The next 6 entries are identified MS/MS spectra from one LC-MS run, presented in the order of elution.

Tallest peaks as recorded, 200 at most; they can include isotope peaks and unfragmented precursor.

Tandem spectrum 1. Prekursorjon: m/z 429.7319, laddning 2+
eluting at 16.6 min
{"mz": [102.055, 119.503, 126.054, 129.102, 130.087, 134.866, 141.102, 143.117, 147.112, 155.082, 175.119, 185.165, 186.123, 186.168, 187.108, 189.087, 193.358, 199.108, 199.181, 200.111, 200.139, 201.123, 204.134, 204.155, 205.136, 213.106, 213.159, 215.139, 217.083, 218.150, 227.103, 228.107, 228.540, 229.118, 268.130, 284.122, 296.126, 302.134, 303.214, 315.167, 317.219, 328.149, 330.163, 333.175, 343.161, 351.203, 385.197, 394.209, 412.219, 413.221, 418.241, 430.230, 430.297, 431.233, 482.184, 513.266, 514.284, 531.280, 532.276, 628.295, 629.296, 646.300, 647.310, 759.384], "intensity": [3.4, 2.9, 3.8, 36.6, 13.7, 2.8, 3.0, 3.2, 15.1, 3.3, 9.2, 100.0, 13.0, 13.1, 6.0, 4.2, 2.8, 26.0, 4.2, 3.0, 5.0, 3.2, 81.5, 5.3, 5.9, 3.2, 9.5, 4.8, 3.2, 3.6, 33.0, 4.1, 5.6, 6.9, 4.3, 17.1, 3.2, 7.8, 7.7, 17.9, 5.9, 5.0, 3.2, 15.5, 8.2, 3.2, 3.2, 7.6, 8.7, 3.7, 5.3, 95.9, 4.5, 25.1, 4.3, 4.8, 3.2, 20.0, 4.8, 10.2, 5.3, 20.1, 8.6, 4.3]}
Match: VIDTPEGK (confidence 0.99)
Precursor mass error: -0.2 ppm
Bonds covered: 6 of 7
From protein: Glycogen phosphorylase (Glyp, Q9XTL9)
Assigned peaks:
Imm-E	102.06
y1-H2O	129.10
y1-NH3	130.09
y1	147.11
a2	185.17
y2-H2O	186.12
a2 13C	186.17
y2-NH3	187.11
DT-CO internal	189.09
TP internal	199.11
TP internal 13C	200.11
ID-CO internal	201.12
y2	204.13
y2 13C	205.14
b2	213.16
DT internal	217.08
PE internal	227.10
PE internal 13C	228.11
ID internal	229.12
PEG internal	284.12
y3-H2O	315.17
TPE internal	328.15
IDT internal	330.16
y3	333.18
y4-H2O	412.22
y4-H2O 13C	413.22
y5-H2O	513.27
y5	531.28
y6-H2O	628.30
y6-H2O 13C	629.30
y6	646.30
y7	759.38

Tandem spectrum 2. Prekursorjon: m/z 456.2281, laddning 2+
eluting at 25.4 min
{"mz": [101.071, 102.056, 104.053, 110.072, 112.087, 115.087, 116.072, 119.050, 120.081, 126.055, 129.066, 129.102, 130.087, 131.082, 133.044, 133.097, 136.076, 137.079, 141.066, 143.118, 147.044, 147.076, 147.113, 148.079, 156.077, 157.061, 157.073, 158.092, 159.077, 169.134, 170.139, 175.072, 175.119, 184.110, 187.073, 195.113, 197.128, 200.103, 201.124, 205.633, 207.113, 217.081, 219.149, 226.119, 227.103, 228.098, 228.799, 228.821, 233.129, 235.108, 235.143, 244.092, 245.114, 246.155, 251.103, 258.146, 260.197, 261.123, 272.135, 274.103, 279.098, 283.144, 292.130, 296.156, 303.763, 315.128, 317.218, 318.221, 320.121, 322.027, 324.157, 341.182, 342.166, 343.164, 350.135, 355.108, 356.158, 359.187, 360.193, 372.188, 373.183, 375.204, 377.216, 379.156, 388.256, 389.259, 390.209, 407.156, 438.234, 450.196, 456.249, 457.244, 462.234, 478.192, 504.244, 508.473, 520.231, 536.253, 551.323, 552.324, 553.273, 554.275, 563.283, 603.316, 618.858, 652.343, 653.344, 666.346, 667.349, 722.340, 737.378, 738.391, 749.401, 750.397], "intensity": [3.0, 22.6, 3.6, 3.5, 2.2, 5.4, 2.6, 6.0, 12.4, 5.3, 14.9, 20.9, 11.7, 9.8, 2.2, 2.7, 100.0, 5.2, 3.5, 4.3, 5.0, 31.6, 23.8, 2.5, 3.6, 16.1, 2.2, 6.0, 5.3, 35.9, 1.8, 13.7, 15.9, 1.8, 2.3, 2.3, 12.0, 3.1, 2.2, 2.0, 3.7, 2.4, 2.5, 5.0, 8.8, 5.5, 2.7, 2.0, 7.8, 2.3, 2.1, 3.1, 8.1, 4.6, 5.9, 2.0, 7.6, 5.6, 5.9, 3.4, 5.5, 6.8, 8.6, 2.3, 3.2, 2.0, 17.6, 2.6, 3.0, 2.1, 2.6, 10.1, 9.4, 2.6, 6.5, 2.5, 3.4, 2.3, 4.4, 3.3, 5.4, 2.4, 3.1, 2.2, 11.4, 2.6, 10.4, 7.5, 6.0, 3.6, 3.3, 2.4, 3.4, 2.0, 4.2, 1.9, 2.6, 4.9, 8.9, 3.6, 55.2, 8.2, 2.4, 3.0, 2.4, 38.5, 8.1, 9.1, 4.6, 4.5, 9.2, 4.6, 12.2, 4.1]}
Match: SSADYAGLK (confidence 0.99)
Precursor mass error: +2.2 ppm
Bonds covered: 7 of 8
Assigned peaks:
y1-H2O	129.10
y1-NH3	130.09
Imm-Y	136.08
Imm-Y 13C	137.08
a2	147.08
y1	147.11
a2 13C	148.08
b2-H2O	157.06
b2	175.07
b3-H2O	228.10
y2	260.20
SAD internal	274.10
YAG internal	292.13
y3	317.22
y3 13C	318.22
ADY internal	350.14
y7-H2O 2+	360.19
y4	388.26
y4 13C	389.26
DYAG internal	407.16
y5	551.32
y5 13C	552.32
y6	666.35
y6 13C	667.35
y7	737.38

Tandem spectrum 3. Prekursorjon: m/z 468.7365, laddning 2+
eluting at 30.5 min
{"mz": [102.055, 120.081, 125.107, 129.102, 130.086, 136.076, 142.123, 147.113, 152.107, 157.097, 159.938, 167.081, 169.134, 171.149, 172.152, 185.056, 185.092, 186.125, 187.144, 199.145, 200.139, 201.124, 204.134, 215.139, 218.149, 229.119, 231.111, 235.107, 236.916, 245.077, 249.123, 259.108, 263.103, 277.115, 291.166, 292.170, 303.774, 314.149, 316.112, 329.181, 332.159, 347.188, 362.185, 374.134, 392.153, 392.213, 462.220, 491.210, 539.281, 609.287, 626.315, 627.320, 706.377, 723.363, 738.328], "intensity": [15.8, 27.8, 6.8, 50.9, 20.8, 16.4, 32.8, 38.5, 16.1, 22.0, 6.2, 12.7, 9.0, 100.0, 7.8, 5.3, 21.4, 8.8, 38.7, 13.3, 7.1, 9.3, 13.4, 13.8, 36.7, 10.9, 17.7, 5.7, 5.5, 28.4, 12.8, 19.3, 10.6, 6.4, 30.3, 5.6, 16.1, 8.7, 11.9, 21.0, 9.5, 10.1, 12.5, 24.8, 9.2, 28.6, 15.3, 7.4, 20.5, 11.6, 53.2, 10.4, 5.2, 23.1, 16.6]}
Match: VVEFDEAK (confidence 0.99)
Precursor mass error: -1.7 ppm
Bonds covered: 6 of 7
From protein: Ras-related protein Rab5 (Rab5, Q9V3I2)
Assigned peaks:
Imm-E	102.06
Imm-F	120.08
y1-H2O	129.10
y1-NH3	130.09
y1	147.11
a2	171.15
a2 13C	172.15
b2	199.15
y2-H2O	200.14
y2-NH3	201.12
y2	218.15
DEA internal	316.11
y3-H2O	329.18
y3	347.19
y4	462.22
VEFD internal	491.21
y5	609.29
y6	738.33
Further peaks fit a co-eluting peptide: LTPSFTSGK/2 at m/z 469.25, with y2 204.13, b2 215.14, y3 291.17, y4 392.21, y5 539.28, y6 626.32, y7 723.36

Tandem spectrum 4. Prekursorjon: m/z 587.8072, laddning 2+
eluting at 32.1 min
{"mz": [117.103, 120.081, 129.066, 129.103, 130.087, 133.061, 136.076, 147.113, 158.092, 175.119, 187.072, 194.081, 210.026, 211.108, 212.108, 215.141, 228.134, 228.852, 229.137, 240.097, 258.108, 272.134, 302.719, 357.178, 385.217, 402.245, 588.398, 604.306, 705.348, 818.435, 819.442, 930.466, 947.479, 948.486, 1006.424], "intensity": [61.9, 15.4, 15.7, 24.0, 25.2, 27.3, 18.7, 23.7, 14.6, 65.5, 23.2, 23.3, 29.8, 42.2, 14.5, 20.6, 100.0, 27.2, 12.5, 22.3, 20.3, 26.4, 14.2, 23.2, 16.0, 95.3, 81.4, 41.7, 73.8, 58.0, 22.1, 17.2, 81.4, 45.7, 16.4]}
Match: VQELTSDLNR (confidence 0.99)
Precursor mass error: +0.7 ppm
Bonds covered: 6 of 9
From protein: Endoplasmic reticulum transmembrane protein (Dmel\CG13887, Q9W0M4)
Assigned peaks:
y1-NH3	158.09
y1	175.12
b2-NH3	211.11
LT internal	215.14
b2	228.13
b2 13C	229.14
QE-H2O internal	240.10
QE internal	258.11
y2-NH3	272.13
b3	357.18
y3-NH3	385.22
y3	402.25
y5	604.31
y6	705.35
y7	818.44
y7 13C	819.44
y8	947.48
y8 13C	948.49

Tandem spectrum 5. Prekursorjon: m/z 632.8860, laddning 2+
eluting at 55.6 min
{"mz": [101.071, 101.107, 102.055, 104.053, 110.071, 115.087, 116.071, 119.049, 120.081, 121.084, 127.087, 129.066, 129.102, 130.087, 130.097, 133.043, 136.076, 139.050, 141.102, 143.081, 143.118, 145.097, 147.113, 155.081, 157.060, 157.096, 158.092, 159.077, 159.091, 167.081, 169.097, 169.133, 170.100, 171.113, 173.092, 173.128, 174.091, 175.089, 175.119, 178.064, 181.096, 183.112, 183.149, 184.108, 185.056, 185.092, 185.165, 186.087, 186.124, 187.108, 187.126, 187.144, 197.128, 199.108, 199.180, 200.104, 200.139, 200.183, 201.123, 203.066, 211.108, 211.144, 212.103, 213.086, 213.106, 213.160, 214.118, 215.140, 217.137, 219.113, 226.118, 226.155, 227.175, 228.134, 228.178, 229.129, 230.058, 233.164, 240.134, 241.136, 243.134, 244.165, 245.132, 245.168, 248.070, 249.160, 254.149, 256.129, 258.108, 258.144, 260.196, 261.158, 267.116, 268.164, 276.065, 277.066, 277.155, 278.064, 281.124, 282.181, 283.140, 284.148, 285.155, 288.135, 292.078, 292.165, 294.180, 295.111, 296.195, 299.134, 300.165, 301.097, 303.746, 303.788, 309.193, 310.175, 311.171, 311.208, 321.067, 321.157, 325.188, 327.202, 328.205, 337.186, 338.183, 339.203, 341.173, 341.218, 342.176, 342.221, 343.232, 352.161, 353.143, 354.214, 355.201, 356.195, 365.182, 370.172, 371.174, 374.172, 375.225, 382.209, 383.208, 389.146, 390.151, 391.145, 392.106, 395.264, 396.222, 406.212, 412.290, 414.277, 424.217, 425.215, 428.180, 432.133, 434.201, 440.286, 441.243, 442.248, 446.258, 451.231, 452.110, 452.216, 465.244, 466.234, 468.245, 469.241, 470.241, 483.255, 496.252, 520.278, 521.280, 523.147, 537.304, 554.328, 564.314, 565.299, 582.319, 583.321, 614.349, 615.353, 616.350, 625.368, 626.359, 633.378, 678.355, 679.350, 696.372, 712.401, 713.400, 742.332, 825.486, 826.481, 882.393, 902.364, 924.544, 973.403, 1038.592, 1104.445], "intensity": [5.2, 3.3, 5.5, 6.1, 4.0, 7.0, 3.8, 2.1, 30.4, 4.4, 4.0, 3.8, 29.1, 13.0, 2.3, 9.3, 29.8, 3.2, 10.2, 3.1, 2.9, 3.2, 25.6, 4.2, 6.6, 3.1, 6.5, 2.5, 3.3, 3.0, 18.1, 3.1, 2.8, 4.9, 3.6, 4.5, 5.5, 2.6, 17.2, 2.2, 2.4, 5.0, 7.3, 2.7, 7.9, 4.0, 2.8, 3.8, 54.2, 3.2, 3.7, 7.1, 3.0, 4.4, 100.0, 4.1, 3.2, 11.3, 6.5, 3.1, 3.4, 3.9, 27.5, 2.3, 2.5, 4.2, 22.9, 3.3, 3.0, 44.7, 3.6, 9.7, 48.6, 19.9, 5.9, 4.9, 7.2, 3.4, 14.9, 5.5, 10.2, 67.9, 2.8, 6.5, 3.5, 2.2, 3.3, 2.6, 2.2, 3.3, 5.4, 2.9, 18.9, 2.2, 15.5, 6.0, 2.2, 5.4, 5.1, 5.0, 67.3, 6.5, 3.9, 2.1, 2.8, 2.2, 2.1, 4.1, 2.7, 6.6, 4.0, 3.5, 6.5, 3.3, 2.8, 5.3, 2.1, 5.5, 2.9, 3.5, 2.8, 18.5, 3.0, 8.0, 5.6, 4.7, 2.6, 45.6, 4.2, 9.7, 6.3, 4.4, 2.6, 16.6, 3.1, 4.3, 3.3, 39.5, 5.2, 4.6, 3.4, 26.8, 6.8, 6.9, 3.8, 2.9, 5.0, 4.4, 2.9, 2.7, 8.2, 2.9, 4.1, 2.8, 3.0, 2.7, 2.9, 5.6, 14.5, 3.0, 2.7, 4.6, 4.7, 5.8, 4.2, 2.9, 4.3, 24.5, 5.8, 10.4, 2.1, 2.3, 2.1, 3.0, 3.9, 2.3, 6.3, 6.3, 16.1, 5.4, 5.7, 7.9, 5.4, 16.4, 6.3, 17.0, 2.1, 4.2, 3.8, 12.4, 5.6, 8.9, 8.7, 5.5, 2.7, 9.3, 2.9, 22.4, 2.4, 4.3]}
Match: LINVLSPNAVPK (confidence 0.99)
Precursor mass error: +1.9 ppm
Bonds covered: 8 of 11
From protein: Muscle-specific protein 20 (Mp20, P14318)
Assigned peaks:
Imm-K	101.11
y1-H2O	129.10
y1-NH3	130.09
y1	147.11
a2	199.18
a2 13C	200.18
y2-H2O	226.16
b2	227.18
b2 13C	228.18
y2	244.17
y2 13C	245.17
AVP internal	268.16
SPN-H2O internal	281.12
PNA internal	283.14
NAV internal	285.16
SPN internal	299.13
INV internal	327.20
INV internal 13C	328.21
b3	341.22
b3 13C	342.22
y3	343.23
SPNA internal	370.17
SPNA internal 13C	371.17
PNAV internal	382.21
PNAV internal 13C	383.21
a4	412.29
b4	440.29
y6	625.37
y7	712.40
y7 13C	713.40
y8	825.49
y9	924.54
y10	1038.59
Further peaks fit a co-eluting peptide: C[Carbamidomethyl]DIFIPAAVEK/2 at m/z 631.83, with b2 276.07, y3 375.23, b3 389.15, y4 446.26, y6 614.35

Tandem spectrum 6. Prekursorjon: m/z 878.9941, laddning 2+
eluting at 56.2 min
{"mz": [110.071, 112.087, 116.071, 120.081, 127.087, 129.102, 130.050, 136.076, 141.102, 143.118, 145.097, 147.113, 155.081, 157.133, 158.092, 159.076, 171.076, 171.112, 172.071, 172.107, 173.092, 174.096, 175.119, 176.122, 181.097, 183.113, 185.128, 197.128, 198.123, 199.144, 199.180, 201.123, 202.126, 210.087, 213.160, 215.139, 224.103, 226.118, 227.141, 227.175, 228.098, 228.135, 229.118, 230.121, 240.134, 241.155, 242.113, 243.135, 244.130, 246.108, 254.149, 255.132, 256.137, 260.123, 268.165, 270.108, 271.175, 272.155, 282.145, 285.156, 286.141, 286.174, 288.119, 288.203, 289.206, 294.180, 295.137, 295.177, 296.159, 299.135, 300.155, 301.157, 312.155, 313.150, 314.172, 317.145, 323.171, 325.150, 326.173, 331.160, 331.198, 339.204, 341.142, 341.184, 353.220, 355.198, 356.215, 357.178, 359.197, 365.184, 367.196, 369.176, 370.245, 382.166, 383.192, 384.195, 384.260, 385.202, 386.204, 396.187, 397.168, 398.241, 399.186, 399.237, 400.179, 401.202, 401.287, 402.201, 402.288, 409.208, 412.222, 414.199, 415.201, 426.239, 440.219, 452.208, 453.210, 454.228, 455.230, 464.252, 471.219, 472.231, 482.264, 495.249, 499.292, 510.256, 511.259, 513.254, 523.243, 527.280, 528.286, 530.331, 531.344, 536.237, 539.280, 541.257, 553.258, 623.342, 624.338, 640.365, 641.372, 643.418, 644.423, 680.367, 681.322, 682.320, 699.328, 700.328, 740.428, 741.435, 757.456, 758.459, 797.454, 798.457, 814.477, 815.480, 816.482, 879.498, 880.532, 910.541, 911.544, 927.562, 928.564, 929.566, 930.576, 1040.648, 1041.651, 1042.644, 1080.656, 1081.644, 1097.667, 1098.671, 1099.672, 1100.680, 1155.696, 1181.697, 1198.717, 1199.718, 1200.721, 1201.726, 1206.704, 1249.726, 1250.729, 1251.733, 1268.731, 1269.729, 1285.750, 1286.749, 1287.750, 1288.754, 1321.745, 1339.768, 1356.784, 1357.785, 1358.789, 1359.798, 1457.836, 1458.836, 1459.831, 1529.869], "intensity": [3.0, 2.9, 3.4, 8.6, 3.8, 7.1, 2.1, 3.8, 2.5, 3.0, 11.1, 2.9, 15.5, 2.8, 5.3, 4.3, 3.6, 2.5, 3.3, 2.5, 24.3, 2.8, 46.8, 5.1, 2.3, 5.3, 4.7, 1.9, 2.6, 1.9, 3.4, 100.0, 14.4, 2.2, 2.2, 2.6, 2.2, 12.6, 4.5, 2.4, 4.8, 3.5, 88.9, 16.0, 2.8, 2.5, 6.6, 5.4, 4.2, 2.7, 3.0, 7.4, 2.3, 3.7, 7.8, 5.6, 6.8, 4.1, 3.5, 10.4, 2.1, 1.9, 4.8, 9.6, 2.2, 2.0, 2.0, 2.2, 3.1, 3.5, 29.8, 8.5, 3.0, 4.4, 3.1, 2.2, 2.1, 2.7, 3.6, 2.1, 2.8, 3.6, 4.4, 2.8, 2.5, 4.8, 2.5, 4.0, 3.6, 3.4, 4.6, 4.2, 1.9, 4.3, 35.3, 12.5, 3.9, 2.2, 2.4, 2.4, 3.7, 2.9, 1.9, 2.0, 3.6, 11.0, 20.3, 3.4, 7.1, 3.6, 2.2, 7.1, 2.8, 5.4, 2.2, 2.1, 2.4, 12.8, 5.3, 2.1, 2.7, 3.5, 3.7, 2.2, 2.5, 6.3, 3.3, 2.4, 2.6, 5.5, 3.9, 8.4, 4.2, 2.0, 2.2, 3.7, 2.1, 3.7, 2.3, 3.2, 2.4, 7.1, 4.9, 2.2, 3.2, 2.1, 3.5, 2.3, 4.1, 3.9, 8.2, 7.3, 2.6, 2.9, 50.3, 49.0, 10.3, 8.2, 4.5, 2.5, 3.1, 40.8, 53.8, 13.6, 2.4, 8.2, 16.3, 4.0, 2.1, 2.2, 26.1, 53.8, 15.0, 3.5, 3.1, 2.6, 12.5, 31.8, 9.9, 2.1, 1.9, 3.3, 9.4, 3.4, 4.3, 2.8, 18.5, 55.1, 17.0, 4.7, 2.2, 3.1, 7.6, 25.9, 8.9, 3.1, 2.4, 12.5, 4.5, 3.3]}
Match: DLATASTGIIGNLELLR (confidence 0.99)
Precursor mass error: +0.3 ppm
Bonds covered: 15 of 16
From protein: Neuroligin (Nlg2, Q6NR70)
Assigned peaks:
Imm-R-NH3	112.09
GI-CO internal	143.12
AT-CO internal	145.10
AT-H2O internal	155.08
LA-CO internal	157.13
y1-NH3	158.09
AS internal	159.08
GI internal	171.11
GN internal	172.07
AT internal	173.09
AT internal 13C	174.10
y1	175.12
y1 13C	176.12
LA internal	185.13
II-CO internal	199.18
a2	201.12
a2 13C	202.13
LE-CO internal	215.14
ATA-H2O internal	226.12
II internal	227.18
STG-H2O internal	228.10
NL internal	228.14
b2	229.12
b2 13C	230.12
TAS-H2O internal	242.11
LE internal	243.14
ATA internal	244.13
STG internal	246.11
TAS internal	260.12
LAT-H2O internal	268.17
y2-NH3	271.18
b3-H2O	282.15
IGN internal	285.16
LAT internal	286.17
y2	288.20
y2 13C	289.21
b3	300.16
b3 13C	301.16
ASTG internal	317.15
ATAS internal	331.16
LEL internal	356.22
NLE internal	357.18
b4-H2O	383.19
b4-H2O 13C	384.20
y3-NH3	384.26
b4-H2O 13C2	385.20
IIGN internal	398.24
b4	401.20
y3	401.29
b4 13C	402.20
y3 13C	402.29
GNLE internal	414.20
GNLE internal 13C	415.20
b5-H2O	454.23
b5-H2O 13C	455.23
y4	530.33
b6-H2O	541.26
y5	643.42
y5 13C	644.42
b8-H2O	699.33
b8-H2O 13C	700.33
y6-NH3	740.43
y6-NH3 13C	741.44
y6	757.46
y6 13C	758.46
y7-NH3	797.45
y7	814.48
y7 13C	815.48
y7 13C2	816.48
y8-NH3	910.54
y8	927.56
y9	1040.65
y10	1097.67
y11-NH3	1181.70
y11	1198.72
y12-NH3	1268.73
y12-NH3 13C	1269.73
y12	1285.75
y13-NH3	1339.77
y13	1356.78
y14	1457.84

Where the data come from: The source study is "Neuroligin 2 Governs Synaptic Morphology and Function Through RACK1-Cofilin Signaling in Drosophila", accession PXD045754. Sample organism: Drosophila melanogaster. Recorded for this sample: extract: affinity pull-down. Protein digestion was performed with trypsin. MS/MS on Q Exactive, fragmentation by HCD.